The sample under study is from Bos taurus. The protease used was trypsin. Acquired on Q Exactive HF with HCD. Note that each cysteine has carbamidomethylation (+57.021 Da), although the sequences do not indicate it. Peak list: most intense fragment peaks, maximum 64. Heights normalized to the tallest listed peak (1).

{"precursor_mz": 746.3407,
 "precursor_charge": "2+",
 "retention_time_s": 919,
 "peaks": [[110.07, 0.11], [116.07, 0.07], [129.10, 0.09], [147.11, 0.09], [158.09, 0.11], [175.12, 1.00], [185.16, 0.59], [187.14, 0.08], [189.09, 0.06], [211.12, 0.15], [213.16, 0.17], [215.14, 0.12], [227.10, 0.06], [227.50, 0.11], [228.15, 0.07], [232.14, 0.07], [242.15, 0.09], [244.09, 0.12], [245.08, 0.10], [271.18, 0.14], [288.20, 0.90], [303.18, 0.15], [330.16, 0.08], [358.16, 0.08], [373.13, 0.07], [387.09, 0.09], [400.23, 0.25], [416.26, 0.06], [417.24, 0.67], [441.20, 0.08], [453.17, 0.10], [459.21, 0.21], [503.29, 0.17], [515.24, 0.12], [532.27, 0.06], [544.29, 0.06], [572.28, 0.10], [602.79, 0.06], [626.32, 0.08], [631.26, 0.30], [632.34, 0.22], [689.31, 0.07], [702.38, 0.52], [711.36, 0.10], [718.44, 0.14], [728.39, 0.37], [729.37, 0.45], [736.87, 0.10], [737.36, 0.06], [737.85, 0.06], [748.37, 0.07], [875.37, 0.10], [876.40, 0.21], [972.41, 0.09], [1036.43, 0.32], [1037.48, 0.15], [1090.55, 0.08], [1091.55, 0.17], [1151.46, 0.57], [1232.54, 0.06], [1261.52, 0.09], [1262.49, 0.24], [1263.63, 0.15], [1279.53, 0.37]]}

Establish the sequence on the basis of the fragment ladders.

The precursor at m/z 746.3407 with charge 2+ has a neutral mass of 1490.667 Da.

y-ion series, C-terminus onward, starting at 19.018 (water plus a proton):
y1 175.12: +156.10 = R
y2 303.18: +128.06 = Q
y3 416.26: +113.08 = L/I
y4 503.29: +87.03 = S
y5 632.34: +129.05 = E
y7 876.40: +244.06 = maybe D + E; order not shown
y8 1036.43: +160.03 = C(+57.02)
y9 1151.46: +115.03 = D
y10 1279.53: +128.07 = Q
From the final y ion to the whole peptide (MH+): 212.14 = maybe L/I + V; order not shown

Combined: [gap 212.14]QDC[gap 244.06]ESLQR. These steps give only the mass of each gap. L stands for leucine or isoleucine, which have the same mass.

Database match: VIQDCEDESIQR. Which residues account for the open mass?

212.14 Da is VI, whose residues add up to 212.152.
244.06 Da is ED, whose residues add up to 244.070.
The peptide's calculated mass is 1490.667 Da.

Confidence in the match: very high
Annotation:
mz,ion
175.12,y_1
303.18,y_2
416.26,y_3
503.29,y_4
632.34,y_5
876.40,y_7
1036.43,y_8
1151.46,y_9
1279.53,y_10
213.16,b_2
158.09,y_1-NH3
1261.52,y_10-H2O
1262.49,y_10-NH3
631.26,y_10-H2O(2+)
185.16,a_2